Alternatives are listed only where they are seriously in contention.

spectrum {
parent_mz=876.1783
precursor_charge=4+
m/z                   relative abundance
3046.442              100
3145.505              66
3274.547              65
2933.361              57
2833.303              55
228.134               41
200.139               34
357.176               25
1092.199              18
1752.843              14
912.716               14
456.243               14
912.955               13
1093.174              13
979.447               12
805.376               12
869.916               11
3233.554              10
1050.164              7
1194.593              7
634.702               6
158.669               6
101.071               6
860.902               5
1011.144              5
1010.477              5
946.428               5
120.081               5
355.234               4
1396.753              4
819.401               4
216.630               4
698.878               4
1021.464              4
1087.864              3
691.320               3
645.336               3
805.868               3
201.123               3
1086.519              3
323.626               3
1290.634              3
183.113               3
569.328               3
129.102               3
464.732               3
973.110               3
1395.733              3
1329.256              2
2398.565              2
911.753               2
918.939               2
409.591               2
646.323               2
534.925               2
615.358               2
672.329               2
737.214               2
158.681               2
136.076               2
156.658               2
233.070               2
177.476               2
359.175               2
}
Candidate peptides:
  NLEVIVTNGYDKDGFVQDIQN[Ammonia-loss]DIHASSSLNGR - very weak, 20%
  NLEVIVTNGYDKDGFVQDIQ[Ammonia-loss]NDIHASSSLNGR - very weak, 20%
The peaks do not settle the modification site.
Precursor neutral mass: 3500.684 Da
Ion assignments (first sequence):
101.071	imm. Q
120.081	imm. F
136.076	imm. Y
183.113	int VT-H2O
200.139	a(2)
201.123	int VT
228.134	b(2)
357.176	b(3)
456.243	b(4)
464.732	y(9)++
569.328	b(5)
691.320	y(13)++
805.376	y(15)++
860.902	y(16)-NH3++
911.753	y(25)+++
918.939	y(17)++
1092.199	y(30)+++
2933.361	y(27)
3046.442	y(28)
3145.505	y(29)
3274.547	y(30)

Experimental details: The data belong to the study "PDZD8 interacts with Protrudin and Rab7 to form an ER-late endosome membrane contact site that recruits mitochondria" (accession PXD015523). Biological source: Homo sapiens. Sample details: strain: HCT116; material: cells; treatment: DSP crosslinking; extract: immunoprecipitation, on-bead tryptic digest. Digestion was done with trypsin. The instrument was Q Exactive Plus. Fragment peaks have been charge-reduced to 1+ wherever their charge could be determined.